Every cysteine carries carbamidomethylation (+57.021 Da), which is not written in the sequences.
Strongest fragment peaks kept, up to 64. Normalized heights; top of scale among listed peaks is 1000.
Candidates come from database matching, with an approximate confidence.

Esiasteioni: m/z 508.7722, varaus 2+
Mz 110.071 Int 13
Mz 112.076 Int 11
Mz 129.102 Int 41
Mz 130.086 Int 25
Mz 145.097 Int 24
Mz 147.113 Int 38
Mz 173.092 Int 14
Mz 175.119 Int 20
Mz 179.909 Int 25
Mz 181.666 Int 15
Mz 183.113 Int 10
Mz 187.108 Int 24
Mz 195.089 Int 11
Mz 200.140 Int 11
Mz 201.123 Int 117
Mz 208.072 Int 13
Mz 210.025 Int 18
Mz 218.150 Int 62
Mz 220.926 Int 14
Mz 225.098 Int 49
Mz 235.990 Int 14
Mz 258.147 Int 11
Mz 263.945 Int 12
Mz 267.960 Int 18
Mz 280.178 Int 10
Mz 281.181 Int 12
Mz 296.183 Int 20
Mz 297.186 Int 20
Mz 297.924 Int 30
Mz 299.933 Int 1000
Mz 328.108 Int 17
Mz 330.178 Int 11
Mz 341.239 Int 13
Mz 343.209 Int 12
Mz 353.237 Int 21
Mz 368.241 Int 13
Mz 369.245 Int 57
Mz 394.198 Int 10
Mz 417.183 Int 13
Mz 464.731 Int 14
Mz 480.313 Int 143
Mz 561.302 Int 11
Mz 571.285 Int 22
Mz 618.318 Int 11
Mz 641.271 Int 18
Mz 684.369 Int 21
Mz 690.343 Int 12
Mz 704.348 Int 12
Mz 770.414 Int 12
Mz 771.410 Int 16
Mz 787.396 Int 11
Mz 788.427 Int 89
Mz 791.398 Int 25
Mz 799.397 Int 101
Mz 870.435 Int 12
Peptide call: DIGERLDAK
How sure: 99%
Alternative assignments: none
Monoisotopic mass: 1015.5298 Da | Precursor mass error: +0.0 ppm | Matched intensity: 23% | Backbone bonds with an ion: 5 of 8 | Protein match: Pyruvate kinase (pyk, P9WKE5) | Location: 360-368 | Protein's organism: Mycobacterium tuberculosis | Stretches of unproven order: D1-I2, G3-R5
Ion assignments: 201.123 a2; 799.397 b7; 788.427 y7; 218.150 y2; 129.102 y1-H2O; 147.113 y1; 130.086 y1-NH3; 571.285 b5; 684.369 b6; 770.414 y7-H2O; 870.435 b8; 258.147 a3; 200.140 y2-H2O

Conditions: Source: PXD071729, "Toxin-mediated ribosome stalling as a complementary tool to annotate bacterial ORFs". The sample derives from Mycobacterium tuberculosis H37Rv. Enzymatic digestion was performed using trypsin. Mass spectrometer: Orbitrap Eclipse.